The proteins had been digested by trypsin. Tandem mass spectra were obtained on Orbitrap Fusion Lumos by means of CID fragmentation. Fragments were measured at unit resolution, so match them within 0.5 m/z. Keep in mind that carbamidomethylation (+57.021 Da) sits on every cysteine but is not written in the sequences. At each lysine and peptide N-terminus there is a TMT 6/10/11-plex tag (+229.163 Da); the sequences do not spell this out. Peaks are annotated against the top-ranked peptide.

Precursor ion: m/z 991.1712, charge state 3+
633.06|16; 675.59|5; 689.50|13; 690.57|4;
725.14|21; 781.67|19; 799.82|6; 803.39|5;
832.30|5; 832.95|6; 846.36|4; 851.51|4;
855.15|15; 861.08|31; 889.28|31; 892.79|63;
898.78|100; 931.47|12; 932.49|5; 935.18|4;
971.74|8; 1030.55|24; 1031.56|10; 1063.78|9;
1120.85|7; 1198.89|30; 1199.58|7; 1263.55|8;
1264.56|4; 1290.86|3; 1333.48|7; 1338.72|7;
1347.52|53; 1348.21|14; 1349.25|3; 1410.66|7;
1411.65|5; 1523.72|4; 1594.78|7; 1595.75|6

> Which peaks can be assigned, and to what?
846.36 is y7+; 1263.55 is y10+; 1410.66 is y11+; 1523.72 is y12+; 1594.78 is y13+; 971.74 is y16++; 803.39 is b5+; 931.47 is b6+; 1030.55 is b7+; 633.06 is b9++; 689.50 is b10++; 725.14 is b11++; 781.67 is b12++; 855.15 is b13++; 935.18 is b14++; 1063.78 is b16++; 1120.85 is b17++; 1198.89 is b18++; 1290.86 is b20++; 861.08 is b20+++; 1347.52 is b21++; 898.78 is b21+++; 932.49 is b6+ M+1; 1031.56 is b7+ M+1; 1411.65 is y11+ M+1; 1595.75 is y13+ M+1

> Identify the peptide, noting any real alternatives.
AELMEQVPHIALFCQENRPSIPY
Match probability: 99%
Other contenders: none in contention